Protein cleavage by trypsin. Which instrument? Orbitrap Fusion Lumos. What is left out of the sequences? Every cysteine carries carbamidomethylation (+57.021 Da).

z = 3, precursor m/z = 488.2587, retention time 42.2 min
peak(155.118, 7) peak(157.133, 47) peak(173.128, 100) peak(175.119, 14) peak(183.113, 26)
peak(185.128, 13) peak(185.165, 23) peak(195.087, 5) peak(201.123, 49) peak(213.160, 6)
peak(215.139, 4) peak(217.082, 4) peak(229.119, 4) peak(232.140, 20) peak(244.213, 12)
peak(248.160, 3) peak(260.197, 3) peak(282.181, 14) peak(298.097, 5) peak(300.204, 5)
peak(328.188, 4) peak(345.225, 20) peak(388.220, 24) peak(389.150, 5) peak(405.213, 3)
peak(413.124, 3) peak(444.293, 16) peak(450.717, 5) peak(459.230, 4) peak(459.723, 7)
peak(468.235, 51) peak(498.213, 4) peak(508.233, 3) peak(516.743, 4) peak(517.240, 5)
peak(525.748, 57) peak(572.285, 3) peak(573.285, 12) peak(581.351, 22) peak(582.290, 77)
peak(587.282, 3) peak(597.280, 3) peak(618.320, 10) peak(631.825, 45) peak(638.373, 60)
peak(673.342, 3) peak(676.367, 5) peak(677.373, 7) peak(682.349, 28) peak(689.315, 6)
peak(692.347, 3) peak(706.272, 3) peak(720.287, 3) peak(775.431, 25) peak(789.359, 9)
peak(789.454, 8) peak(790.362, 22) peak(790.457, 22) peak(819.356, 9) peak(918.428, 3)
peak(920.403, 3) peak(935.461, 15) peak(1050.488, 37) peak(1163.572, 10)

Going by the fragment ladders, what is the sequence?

The precursor's neutral mass is 1461.754 Da, given m/z 488.2587 and charge 3+.

y series, C-terminal residue first, counted from water plus a proton (19.018):
y1 175.119: +156.101 = R
y2 232.140: +57.021 = G
y3 345.225: +113.085 = L/I
y4 444.293: +99.068 = V
y5 581.351: +137.058 = H
y6 638.373: +57.022 = G
y7 775.431: +137.058 = H
y8 935.461: +160.030 = C(+57.02)
y9 1050.488: +115.027 = D
y10 1163.572: +113.084 = L/I
From the last y ion to the whole peptide (MH+): 299.19 = an unread stretch

Sequence with mass gaps: <gap 299.19>LDCHGHVLGR. Mass does not tell L from I, so L stands for either.

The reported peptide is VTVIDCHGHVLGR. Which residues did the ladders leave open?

The gap of 299.19 is VTV, calculated 299.185.
The peptide's calculated mass is 1461.751 Da.

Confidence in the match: firm
Matched peaks: a2 (173.13) | y1 (175.12) | b2-H2O (183.11) | internal-VI-CO (185.17) | internal-HG (195.09) | b2 (201.12) | internal-VI (213.16) | internal-ID (229.12) | y2 (232.14) | b3-H2O (282.18) | internal-CH (298.10) | internal-VID (328.19) | y3 (345.23) | y7^2+ (388.22) | internal-IDC (389.15) | internal-DCH (413.12) | y4 (444.29) | y8-NH3^2+ (459.72) | y8^2+ (468.24) | y9-H2O^2+ (516.74) | y9-NH3^2+ (517.24) | y9^2+ (525.75) | y10-H2O^2+ (573.29) | y5 (581.35) | y10^2+ (582.29) | y11^2+ (631.83) | y6 (638.37) | y12-H2O^2+ (673.34) | y12^2+ (682.35) | y7 (775.43) | y8-NH3 (918.43) | y8 (935.46) | y9 (1050.49) | y10 (1163.57)